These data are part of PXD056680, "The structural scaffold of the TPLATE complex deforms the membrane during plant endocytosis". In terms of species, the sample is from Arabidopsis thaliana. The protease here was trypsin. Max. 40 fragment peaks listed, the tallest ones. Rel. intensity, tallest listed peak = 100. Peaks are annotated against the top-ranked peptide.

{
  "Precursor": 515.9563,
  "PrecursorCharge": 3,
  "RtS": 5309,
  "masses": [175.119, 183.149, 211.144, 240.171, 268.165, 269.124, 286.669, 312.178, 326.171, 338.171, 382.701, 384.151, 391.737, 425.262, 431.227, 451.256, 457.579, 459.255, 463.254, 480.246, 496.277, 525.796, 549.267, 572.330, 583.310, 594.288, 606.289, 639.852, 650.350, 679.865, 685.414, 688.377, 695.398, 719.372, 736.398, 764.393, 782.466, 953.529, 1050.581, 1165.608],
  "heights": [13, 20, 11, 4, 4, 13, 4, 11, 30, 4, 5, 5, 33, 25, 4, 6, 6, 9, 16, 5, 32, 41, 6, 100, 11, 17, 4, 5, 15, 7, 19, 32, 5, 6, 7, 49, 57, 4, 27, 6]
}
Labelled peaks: 175.119 y1, 312.178 y2, 425.262 y3, 572.330 y4, 286.669 y4(2+), 685.414 y5, 782.466 y6, 391.737 y6(2+), 953.529 y8, 1050.581 y9, 525.796 y9(2+), 1165.608 y10, 583.310 y10(2+), 639.852 y11(2+), 688.377 y12(2+), 459.255 y12(3+), 268.165 b2, 496.277 b4, 650.350 b6, 764.393 b7, 679.865 y12-NH3(2+), 240.171 a2, 736.398 a7, 183.149 int. PL-CO, 211.144 int. PL, 269.124 int. PGN, 326.171 int. PLD, 384.151 int. DPGN, 480.246 int. PLDPG, 594.288 int. PLDPGN
ID: (+57.02)-LPLDPGNPLFLHR
Posterior probability: 0.90
PTMs: carbamidomethylation on the N-terminus
Formula: C72H112N20O18
Calculated monoisotopic mass: 1544.8463 Da
Precursor mass error: +0.5 ppm
Cleavages seen: 12 of 12
Measured neutral mass: 1544.847 Da
Residues whose order the peaks leave open: none